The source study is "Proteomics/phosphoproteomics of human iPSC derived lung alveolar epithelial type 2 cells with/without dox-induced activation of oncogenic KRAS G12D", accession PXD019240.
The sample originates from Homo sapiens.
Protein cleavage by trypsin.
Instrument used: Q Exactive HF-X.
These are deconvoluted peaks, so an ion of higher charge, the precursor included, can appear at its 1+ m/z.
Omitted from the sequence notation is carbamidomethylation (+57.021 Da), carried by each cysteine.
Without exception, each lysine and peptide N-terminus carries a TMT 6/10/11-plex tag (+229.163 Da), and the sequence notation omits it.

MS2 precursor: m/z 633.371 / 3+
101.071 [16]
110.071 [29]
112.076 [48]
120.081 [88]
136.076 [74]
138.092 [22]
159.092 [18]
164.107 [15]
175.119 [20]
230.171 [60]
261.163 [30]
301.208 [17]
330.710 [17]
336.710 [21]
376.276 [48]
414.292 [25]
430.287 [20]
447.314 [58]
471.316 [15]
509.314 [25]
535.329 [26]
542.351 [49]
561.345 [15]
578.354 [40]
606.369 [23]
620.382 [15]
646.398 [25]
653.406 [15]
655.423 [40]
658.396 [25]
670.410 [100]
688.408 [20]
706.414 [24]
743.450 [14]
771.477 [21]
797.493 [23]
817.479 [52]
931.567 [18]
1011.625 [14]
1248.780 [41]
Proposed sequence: ALQQFLYVQMAK
Probability: 99%
Modifications: only the fixed ones; Chemical formula: C83[13C]8H146N18[15N]2O21S; Theoretical neutral mass: 1897.0901 Da; Explained intensity: 55%; Backbone bonds with an ion: 9 of 11; From protein: Transcription elongation factor SPT6 (SUPT6H, Q7KZ85); Protein's organism: Homo sapiens
Ion assignments:
101.071 [16] = immonium Q
110.071 [29] = unassigned
112.076 [48] = unassigned
120.081 [88] = immonium F
136.076 [74] = immonium Y
138.092 [22] = unassigned
159.092 [18] = unassigned
164.107 [15] = unassigned
175.119 [20] = unassigned
230.171 [60] = intact tag
261.163 [30] = unassigned
301.208 [17] = b1
330.710 [17] = unassigned
336.710 [21] = unassigned
376.276 [48] = y1
414.292 [25] = b2
430.287 [20] = y2-NH3
447.314 [58] = y2
471.316 [15] = unassigned
509.314 [25] = unassigned
535.329 [26] = unassigned
542.351 [49] = b3
561.345 [15] = unassigned
578.354 [40] = y3
606.369 [23] = unassigned
620.382 [15] = unassigned
646.398 [25] = unassigned
653.406 [15] = unassigned
655.423 [40] = unassigned
658.396 [25] = unassigned
670.410 [100] = b4
688.408 [20] = y4-H2O
706.414 [24] = y4
743.450 [14] = unassigned
771.477 [21] = unassigned
797.493 [23] = unassigned
817.479 [52] = b5
931.567 [18] = unassigned
1011.625 [14] = unassigned
1248.780 [41] = unassigned